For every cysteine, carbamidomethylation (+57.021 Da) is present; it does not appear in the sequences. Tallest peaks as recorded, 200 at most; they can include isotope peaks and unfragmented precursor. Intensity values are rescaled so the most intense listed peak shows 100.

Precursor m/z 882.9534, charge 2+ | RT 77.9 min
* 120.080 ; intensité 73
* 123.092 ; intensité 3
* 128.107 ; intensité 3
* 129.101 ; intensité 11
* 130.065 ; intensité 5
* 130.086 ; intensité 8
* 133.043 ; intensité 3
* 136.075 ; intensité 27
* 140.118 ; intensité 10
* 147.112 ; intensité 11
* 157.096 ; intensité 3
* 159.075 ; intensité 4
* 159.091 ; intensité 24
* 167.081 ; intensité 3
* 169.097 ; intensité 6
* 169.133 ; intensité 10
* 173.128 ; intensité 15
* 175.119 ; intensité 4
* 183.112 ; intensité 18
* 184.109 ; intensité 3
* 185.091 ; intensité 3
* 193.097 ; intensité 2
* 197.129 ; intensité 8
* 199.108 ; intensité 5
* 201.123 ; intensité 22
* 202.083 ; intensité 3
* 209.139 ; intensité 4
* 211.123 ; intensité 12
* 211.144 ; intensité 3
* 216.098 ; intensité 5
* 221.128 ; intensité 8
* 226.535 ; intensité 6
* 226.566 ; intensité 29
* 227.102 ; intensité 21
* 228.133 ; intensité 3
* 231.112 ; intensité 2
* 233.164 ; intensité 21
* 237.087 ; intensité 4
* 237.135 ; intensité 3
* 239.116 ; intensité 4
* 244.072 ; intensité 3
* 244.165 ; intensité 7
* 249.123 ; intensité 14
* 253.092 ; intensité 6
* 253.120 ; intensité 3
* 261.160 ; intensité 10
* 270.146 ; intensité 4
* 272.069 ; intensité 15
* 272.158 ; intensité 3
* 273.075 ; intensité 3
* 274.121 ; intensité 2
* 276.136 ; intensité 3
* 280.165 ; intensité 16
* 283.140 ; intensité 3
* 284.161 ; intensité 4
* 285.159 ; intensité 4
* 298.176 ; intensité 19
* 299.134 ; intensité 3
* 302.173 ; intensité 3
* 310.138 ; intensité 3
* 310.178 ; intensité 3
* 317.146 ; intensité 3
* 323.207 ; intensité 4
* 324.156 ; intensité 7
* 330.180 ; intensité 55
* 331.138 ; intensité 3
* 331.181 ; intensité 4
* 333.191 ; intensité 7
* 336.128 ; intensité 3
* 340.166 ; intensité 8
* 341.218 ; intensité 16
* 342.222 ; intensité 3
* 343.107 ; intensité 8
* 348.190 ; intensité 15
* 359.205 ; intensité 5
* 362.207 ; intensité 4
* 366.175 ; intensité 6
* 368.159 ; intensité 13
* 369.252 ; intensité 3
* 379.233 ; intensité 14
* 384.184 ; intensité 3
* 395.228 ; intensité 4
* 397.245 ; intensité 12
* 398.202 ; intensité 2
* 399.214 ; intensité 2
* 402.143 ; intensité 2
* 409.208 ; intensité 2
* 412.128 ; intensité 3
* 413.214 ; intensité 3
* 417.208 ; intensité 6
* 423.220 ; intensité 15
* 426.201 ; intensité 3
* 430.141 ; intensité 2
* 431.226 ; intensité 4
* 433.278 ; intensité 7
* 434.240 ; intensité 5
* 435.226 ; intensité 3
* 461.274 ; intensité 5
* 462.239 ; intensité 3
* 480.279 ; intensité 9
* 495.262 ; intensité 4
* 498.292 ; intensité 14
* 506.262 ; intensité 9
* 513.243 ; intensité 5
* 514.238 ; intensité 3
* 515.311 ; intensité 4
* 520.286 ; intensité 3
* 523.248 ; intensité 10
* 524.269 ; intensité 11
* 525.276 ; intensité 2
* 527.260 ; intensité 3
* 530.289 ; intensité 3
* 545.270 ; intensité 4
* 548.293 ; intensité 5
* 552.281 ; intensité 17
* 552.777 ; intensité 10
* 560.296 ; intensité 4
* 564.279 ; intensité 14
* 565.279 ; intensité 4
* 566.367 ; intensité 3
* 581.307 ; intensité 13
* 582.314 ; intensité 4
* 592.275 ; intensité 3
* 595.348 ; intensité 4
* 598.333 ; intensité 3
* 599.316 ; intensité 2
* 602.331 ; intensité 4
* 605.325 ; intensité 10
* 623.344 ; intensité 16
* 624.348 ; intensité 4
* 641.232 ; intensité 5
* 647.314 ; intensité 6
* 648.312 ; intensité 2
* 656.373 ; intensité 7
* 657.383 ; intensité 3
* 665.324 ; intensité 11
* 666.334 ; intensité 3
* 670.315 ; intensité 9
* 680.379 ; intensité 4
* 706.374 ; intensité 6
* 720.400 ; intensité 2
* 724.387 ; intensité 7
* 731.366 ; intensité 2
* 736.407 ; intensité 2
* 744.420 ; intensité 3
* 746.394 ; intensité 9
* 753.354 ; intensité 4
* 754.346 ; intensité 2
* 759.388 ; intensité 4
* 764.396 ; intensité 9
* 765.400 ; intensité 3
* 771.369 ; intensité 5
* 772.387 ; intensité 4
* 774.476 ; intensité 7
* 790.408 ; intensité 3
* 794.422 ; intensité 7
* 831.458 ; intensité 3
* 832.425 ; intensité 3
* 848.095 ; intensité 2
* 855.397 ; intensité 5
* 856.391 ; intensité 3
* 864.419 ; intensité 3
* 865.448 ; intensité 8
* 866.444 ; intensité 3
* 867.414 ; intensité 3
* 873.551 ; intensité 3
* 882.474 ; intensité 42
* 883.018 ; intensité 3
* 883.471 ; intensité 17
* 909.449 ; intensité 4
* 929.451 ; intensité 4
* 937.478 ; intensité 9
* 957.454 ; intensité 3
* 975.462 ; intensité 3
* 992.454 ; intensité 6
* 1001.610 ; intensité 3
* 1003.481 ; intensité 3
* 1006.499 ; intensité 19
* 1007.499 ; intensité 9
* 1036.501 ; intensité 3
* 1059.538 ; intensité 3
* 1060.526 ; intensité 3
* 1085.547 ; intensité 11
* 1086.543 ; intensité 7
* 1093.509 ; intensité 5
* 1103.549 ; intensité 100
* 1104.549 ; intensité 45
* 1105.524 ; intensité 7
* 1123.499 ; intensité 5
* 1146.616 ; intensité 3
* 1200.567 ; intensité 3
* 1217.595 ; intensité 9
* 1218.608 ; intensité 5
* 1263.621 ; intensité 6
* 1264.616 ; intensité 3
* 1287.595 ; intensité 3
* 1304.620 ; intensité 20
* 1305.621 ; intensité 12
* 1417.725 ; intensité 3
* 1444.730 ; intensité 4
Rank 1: VTFISNPPDNVFTWK
Conf.: near certain
Other possibilities: nothing close
PTMs: none
Chemical formula: C84H121N19O23
Calculated monoisotopic mass: 1763.8883 Da
Stretches of unproven order: V1-T2
Fragment matches:
120.080	immonium F
129.101	y1-H2O
130.086	y1-NH3
147.112	y1
159.091	immonium W
173.128	a2
183.112	b2-H2O
201.123	b2
202.083	SN internal
221.128	TF-CO internal
231.112	TF-H2O internal
233.164	FI-CO internal
249.123	TF internal
261.160	FI internal
299.134	SNP internal
310.138	PPD internal
330.180	b3-H2O
331.181	b3-H2O isotope
333.191	y2
348.190	b3
362.207	TFI internal
417.208	y3-NH3
426.201	PDNV internal
433.278	a4
434.240	y3
461.274	b4
523.248	PPDNV internal
530.289	b5-H2O
552.281	y9^2+
564.279	y4-NH3
565.279	y4-NH3 isotope
581.307	y4
582.314	y4 isotope
670.315	PPDNVF internal
680.379	y5
759.388	b7
794.422	y6
909.449	y7
1006.499	y8
1007.499	y8 isotope
1085.547	b10
1086.543	b10 isotope
1103.549	y9
1104.549	y9 isotope
1200.567	y10-NH3
1217.595	y10
1218.608	y10 isotope
1287.595	y11-NH3
1304.620	y11
1305.621	y11 isotope
1417.725	y12

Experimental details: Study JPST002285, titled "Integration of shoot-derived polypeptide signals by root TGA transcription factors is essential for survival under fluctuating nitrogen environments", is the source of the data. Source organism: Arabidopsis thaliana. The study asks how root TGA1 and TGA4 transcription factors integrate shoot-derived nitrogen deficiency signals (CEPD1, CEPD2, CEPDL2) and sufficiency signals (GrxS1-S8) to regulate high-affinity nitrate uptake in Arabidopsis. Digestion protease: trypsin. MS/MS on Orbitrap Exploris 480, fragmentation by HCD.